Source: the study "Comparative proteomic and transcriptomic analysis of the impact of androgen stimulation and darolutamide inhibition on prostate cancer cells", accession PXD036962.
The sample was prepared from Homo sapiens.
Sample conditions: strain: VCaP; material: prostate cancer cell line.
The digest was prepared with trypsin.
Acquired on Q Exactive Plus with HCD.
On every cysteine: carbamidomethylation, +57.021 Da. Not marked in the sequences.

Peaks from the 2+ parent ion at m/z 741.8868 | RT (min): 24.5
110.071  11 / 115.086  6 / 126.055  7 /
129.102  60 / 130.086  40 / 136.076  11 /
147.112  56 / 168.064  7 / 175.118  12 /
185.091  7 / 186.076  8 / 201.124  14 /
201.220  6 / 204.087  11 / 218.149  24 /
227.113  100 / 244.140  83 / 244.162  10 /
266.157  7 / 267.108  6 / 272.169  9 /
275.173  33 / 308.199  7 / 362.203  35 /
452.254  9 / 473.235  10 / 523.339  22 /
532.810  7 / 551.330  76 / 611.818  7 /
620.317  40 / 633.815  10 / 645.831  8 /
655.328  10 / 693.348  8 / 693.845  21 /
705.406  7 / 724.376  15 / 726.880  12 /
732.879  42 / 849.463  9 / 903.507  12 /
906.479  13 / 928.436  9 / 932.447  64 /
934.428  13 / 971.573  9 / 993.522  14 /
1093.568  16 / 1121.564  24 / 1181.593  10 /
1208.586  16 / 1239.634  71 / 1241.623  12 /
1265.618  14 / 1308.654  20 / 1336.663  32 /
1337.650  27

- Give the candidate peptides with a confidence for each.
  SRPPLPGSGGSQSGAK (prob. 99%)

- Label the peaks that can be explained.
    129.10 y1-H2O
  130.09 y1-NH3
  147.11 y1
  201.12 y2-NH3
  218.15 y2
  227.11 b2-NH3
  244.14 b2
  275.17 y3
  308.20 int PPL
  362.20 y4
  473.24 y5-NH3
  523.34 a5
  551.33 b5
  611.82 y14-NH3++
  620.32 y14++
  705.41 b7
  732.88 prec-H2O++
  849.46 b9
  906.48 b10
  932.45 y11
  993.52 b11
  1093.57 a12
  1121.56 b12
  1208.59 b13
  1239.63 y14
  1265.62 b14
  1336.66 b15

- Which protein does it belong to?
  Protein phosphatase methylesterase 1 (PPME1, Q9Y570), residues 15 to 30.

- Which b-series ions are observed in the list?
  b2, b5, b7, b9, b10, b11, b12, b13, b14 and b15.

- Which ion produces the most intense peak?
  Assignment for m/z 227.113: b2-NH3, i.e. the first 2 residues (SR), charge 1+ after loss of ammonia.